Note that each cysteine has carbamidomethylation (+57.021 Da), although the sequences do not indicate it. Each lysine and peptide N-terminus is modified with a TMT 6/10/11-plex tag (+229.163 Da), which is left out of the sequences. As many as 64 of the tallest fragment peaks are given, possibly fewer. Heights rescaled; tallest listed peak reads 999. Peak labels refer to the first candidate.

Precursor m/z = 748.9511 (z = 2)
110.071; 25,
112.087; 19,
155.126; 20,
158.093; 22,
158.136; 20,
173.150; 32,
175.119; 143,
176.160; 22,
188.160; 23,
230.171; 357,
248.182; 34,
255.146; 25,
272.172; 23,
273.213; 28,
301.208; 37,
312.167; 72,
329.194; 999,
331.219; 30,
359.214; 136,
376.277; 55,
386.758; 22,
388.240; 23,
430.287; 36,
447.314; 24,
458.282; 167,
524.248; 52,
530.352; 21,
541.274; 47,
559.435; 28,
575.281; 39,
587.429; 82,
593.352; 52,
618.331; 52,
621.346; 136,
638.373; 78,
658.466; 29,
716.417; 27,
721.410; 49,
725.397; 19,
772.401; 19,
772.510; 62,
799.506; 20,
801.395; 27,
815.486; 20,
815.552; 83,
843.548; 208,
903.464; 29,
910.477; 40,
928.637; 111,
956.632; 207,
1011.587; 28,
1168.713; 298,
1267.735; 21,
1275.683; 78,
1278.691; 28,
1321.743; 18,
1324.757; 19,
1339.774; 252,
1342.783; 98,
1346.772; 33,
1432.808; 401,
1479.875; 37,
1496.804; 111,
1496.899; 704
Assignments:
mz,ion
112.087,immonium R-NH3
158.093,y1-NH3
175.119,y1
230.171,whole tag
255.146,y2-NH3
272.172,y2
312.167,y3-NH3
329.194,y3
524.248,y5-NH3
541.274,y5
559.435,a1
587.429,b1
658.466,b2
725.397,y7
772.510,b3
815.552,a4
843.548,b4
910.477,y9
928.637,a5
956.632,b5
1168.713,b7
1496.899,prec
Leading candidate: KANAIPDGPR
Probability correct: 99%
Other contenders: n/a
Modified residues: only the fixed ones
Chemical formula: C60[13C]8H115N17[15N]2O18
Calculated monoisotopic mass: 1495.8877 Da
Precursor mass error: -0.0 ppm
Backbone bonds with an ion: 8 of 9
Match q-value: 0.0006
Protein match: Tyrosine--tRNA ligase, mitochondrial (YARS2, Q9Y2Z4)
Location: 415-424
Taxon: Homo sapiens
Neutral mass: 1495.888 Da

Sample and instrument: The origin of the sample is Homo sapiens. Recorded for this sample: strain: iPSC line with NKX2-1 GFP and SFTPC tdTomato reporters; material: iPSC-derived alveolar epithelial type 2 cells; genotype: doxycycline-inducible KRAS G12D in AAVS1; extract: whole proteome; tmt mix: doxycycline vs vehicle. For digestion, trypsin was used. The data come from Q Exactive HF-X. Fragments with a clear isotope pattern were recalculated as singly charged ions.